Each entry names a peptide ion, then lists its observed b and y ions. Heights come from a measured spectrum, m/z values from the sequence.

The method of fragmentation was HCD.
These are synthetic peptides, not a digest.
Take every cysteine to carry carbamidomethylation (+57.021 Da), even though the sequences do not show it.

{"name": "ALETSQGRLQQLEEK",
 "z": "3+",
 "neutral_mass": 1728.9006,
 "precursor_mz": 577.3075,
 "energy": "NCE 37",
 "peaks": [[147.113, 60.01, "y1"], [185.128, 100.00, "b2"], [203.103, 5.00, "y3^2+"], [276.155, 60.99, "y2"], [314.171, 6.00, "b3"], [405.198, 22.00, "y3"], [518.282, 25.00, "y4"], [550.807, 22.00, "y9^2+"], [614.836, 17.00, "y10^2+"], [646.341, 12.00, "y5"], [658.352, 56.98, "y11^2+"], [708.876, 91.99, "y12^2+"], [773.397, 100.00, "y13^2+"], [774.399, 15.00, "y6"], [1100.606, 14.00, "y9"], [1315.696, 5.00, "y11"]]}

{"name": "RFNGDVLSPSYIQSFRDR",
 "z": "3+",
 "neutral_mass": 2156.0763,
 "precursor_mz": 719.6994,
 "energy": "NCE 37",
 "peaks": [[175.119, 79.98, "y1"], [290.146, 10.00, "y2"], [295.638, 2.00, "b5^2+"], [297.161, 4.00, "y4^2+"], [304.177, 4.00, "b2"], [340.677, 5.00, "y5^2+"], [345.172, 2.00, "b6^2+"], [401.714, 2.00, "b7^2+"], [404.707, 7.00, "y6^2+"], [418.220, 2.00, "b3"], [445.230, 9.00, "b8^2+"], [446.247, 1.00, "y3"], [461.249, 13.00, "y7^2+"], [475.241, 6.00, "b4"], [542.780, 8.00, "y8^2+"], [586.296, 3.00, "y9^2+"], [590.268, 100.00, "b5"], [593.315, 3.00, "y4"], [634.823, 27.00, "y10^2+"], [678.339, 15.00, "y11^2+"], [680.347, 8.00, "y5"], [689.337, 70.02, "b6"], [734.881, 9.00, "y12^2+"], [784.415, 38.99, "y13^2+"], [802.421, 33.01, "b7"], [808.406, 10.00, "y6"], [841.928, 2.00, "y14^2+"], [870.439, 7.00, "y15^2+"], [889.453, 39.99, "b8"], [921.490, 6.00, "y7"], [927.461, 10.00, "y16^2+"], [934.476, 4.00, "b16^2+"], [986.505, 1.00, "b9"], [991.990, 26.00, "b17^2+"], [1000.995, 26.00, "y17^2+"], [1073.537, 17.00, "b10"], [1084.553, 3.00, "y8"], [1171.585, 2.00, "y9"], [1236.601, 11.00, "b11"], [1268.638, 3.00, "y10"], [1349.685, 2.00, "b12"]]}

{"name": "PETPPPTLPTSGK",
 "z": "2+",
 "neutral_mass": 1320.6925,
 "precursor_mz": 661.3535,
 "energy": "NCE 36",
 "peaks": [[147.113, 6.00, "y1"], [204.134, 5.00, "y2"], [227.103, 85.99, "b2"], [291.166, 10.00, "y3"], [328.150, 37.01, "b3"], [392.214, 4.00, "y4"], [400.729, 14.00, "y8^2+"], [425.203, 3.00, "b4"], [449.256, 66.02, "y9^2+"], [489.267, 60.01, "y5"], [497.782, 37.01, "y10^2+"], [602.351, 11.00, "y6"], [703.398, 10.00, "y7"], [800.451, 54.98, "y8"], [897.504, 100.00, "y9"], [994.557, 73.00, "y10"], [1095.604, 11.00, "y11"]]}

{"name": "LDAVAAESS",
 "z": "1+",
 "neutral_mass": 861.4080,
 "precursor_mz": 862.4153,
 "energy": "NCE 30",
 "peaks": [[193.082, 9.00, "y2"], [229.118, 27.00, "b2"], [300.155, 100.00, "b3"], [322.124, 7.00, "y3"], [393.162, 5.00, "y4"], [399.224, 22.00, "b4"], [464.199, 8.00, "y5"], [470.261, 25.00, "b5"], [541.298, 21.00, "b6"], [563.267, 4.00, "y6"], [670.341, 11.00, "b7"], [757.373, 3.00, "b8"]]}

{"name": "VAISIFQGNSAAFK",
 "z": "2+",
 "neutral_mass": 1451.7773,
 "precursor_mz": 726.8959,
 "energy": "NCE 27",
 "peaks": [[147.113, 7.00, "y1"], [171.113, 34.01, "b2"], [284.197, 20.00, "b3"], [294.181, 12.00, "y2"], [365.218, 10.00, "y3"], [371.229, 32.01, "b4"], [436.255, 5.00, "y4"], [484.313, 7.00, "b5"], [485.243, 9.00, "y9^2+"], [523.287, 6.00, "y5"], [541.785, 4.00, "y10^2+"], [585.301, 3.00, "y11^2+"], [631.381, 3.00, "b6"], [637.330, 6.00, "y6"], [641.843, 11.00, "y12^2+"], [694.352, 49.00, "y7"], [759.440, 2.00, "b7"], [822.410, 32.01, "y8"], [969.479, 100.00, "y9"], [1082.563, 21.00, "y10"], [1169.595, 46.00, "y11"], [1282.679, 6.00, "y12"], [1353.716, 1.00, "y13"]]}

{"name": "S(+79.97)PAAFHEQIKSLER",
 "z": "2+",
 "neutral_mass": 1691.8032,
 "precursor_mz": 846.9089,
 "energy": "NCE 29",
 "peaks": [[175.119, 7.00, "y1"], [265.058, 1.00, "b2"], [336.096, 3.00, "b3"], [407.133, 3.00, "b4"], [504.278, 7.00, "y4"], [570.312, 11.00, "y9^2+"], [632.373, 7.00, "y5"], [643.846, 16.00, "y10^2+"], [679.365, 37.99, "y11^2+"], [714.883, 41.99, "y12^2+"], [745.457, 4.00, "y6"], [763.410, 100.00, "y13^2+"], [873.515, 10.00, "y7"], [1002.558, 12.00, "y8"], [1139.617, 15.00, "y9"], [1286.685, 9.00, "y10"], [1357.722, 8.00, "y11"]]}

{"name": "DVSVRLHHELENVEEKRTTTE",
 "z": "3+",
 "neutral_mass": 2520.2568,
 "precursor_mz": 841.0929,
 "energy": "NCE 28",
 "peaks": [[472.757, 33.33, "b8^2+"], [537.278, 100.00, "b9^2+"], [593.820, 50.00, "b10^2+"], [658.341, 66.65, "b11^2+"], [715.363, 66.65, "b12^2+"], [735.400, 33.33, "y6"], [764.897, 33.33, "b13^2+"], [807.447, 66.65, "b7"], [829.418, 33.33, "b14^2+"], [857.916, 33.33, "y14^2+"], [864.442, 16.66, "y7"], [893.940, 16.66, "b15^2+"], [993.485, 50.00, "y8"], [1206.596, 16.66, "y10"]]}

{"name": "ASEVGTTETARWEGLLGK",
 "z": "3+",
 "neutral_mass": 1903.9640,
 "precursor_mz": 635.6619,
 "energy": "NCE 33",
 "peaks": [[147.113, 26.00, "y1"], [159.076, 24.00, "b2"], [204.134, 60.99, "y2"], [244.166, 3.00, "y5^2+"], [288.119, 26.00, "b3"], [317.218, 33.01, "y3"], [387.187, 4.00, "b4"], [430.302, 2.00, "y4"], [487.324, 12.00, "y5"], [565.819, 9.00, "y10^2+"], [616.366, 3.00, "y6"], [630.341, 12.00, "y11^2+"], [680.865, 22.00, "y12^2+"], [731.388, 18.01, "y13^2+"], [759.899, 100.00, "y14^2+"], [802.446, 6.00, "y7"], [809.433, 48.00, "y15^2+"], [873.955, 10.00, "y16^2+"], [917.471, 9.00, "y17^2+"], [958.547, 2.00, "y8"], [1029.584, 5.00, "y9"], [1130.632, 8.00, "y10"], [1259.674, 6.00, "y11"], [1360.722, 4.00, "y12"], [1518.791, 2.00, "y14"]]}

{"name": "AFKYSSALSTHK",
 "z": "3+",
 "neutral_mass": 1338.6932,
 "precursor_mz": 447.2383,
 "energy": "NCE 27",
 "peaks": [[147.113, 8.00, "y1"], [219.113, 9.00, "b2"], [236.629, 8.00, "y4^2+"], [284.172, 20.00, "y2"], [293.171, 20.00, "y5^2+"], [328.690, 7.00, "y6^2+"], [342.671, 2.00, "b6^2+"], [347.208, 2.00, "b3"], [372.206, 3.00, "y7^2+"], [378.190, 2.00, "b7^2+"], [385.219, 15.00, "y3"], [415.722, 3.00, "y8^2+"], [472.251, 100.00, "y4"], [497.254, 11.00, "y9^2+"], [510.271, 6.00, "b4"], [561.301, 45.00, "y10^2+"], [585.336, 50.00, "y5"], [597.303, 6.00, "b5"], [634.835, 13.00, "y11^2+"], [656.373, 14.00, "y6"], [684.335, 16.00, "b6"], [743.405, 7.00, "y7"], [755.372, 31.01, "b7"], [830.437, 9.00, "y8"], [868.456, 1.00, "b8"], [993.500, 10.00, "y9"]]}

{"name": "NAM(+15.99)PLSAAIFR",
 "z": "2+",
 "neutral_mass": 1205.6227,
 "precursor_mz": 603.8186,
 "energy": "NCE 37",
 "peaks": [[175.119, 10.00, "y1"], [186.087, 12.00, "b2"], [322.187, 4.00, "y2"], [333.123, 11.00, "b3"], [435.271, 3.00, "y3"], [437.761, 2.00, "y8^2+"], [506.309, 6.00, "y4"], [577.346, 9.00, "y5"], [664.378, 29.00, "y6"], [777.462, 11.00, "y7"], [874.515, 100.00, "y8"], [1021.550, 1.00, "y9"]]}

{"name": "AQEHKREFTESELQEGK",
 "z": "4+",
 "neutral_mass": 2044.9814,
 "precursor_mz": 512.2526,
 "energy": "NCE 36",
 "peaks": [[147.113, 31.01, "y1"], [200.103, 54.00, "b2"], [204.134, 98.00, "y2"], [231.121, 5.00, "y4^2+"], [287.663, 13.00, "y5^2+"], [329.146, 14.00, "b3"], [333.177, 70.02, "y3"], [375.704, 1.00, "b6^2+"], [419.539, 2.00, "b10^3+"], [440.225, 8.00, "b7^2+"], [448.549, 2.00, "b11^3+"], [461.235, 87.01, "y4"], [466.204, 18.01, "b4"], [510.746, 4.00, "y9^2+"], [513.759, 15.00, "b8^2+"], [529.258, 8.00, "b13^3+"], [564.283, 56.01, "b9^2+"], [574.320, 100.00, "y5"], [584.280, 7.00, "y10^2+"], [594.299, 7.00, "b5"], [628.805, 70.02, "b10^2+"], [672.321, 74.02, "b11^2+"], [703.362, 18.99, "y6"], [736.842, 75.00, "b12^2+"], [790.394, 14.00, "y7"], [793.384, 7.00, "b13^2+"], [879.443, 8.00, "b7"], [1026.512, 6.00, "b8"], [1256.602, 2.00, "b10"]]}

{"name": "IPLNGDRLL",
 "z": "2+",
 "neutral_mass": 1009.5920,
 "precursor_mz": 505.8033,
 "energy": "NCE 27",
 "peaks": [[132.102, 3.00, "y1"], [211.144, 11.00, "b2"], [245.186, 1.00, "y2"], [324.228, 2.00, "b3"], [400.735, 1.00, "y7^2+"], [438.271, 1.00, "b4"], [440.256, 2.00, "b8^2+"], [449.261, 100.00, "y8^2+"], [573.336, 6.00, "y5"], [687.378, 20.00, "y6"], [800.462, 20.00, "y7"], [897.515, 13.00, "y8"]]}

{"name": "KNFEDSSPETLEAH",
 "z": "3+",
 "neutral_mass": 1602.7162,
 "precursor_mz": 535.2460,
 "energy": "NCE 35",
 "peaks": [[156.077, 100.00, "y1"], [227.114, 43.99, "y2"], [243.145, 5.00, "b2"], [285.648, 2.00, "y5^2+"], [317.645, 1.00, "b5^2+"], [356.156, 30.00, "y3"], [398.695, 81.01, "y7^2+"], [442.211, 5.00, "y8^2+"], [469.241, 25.00, "y4"], [519.256, 15.00, "b4"], [570.288, 68.99, "y5"], [634.283, 27.00, "b5"], [699.331, 29.00, "y6"], [721.315, 16.00, "b6"], [796.384, 36.01, "y7"], [808.347, 34.01, "b7"], [1034.443, 4.00, "b9"]]}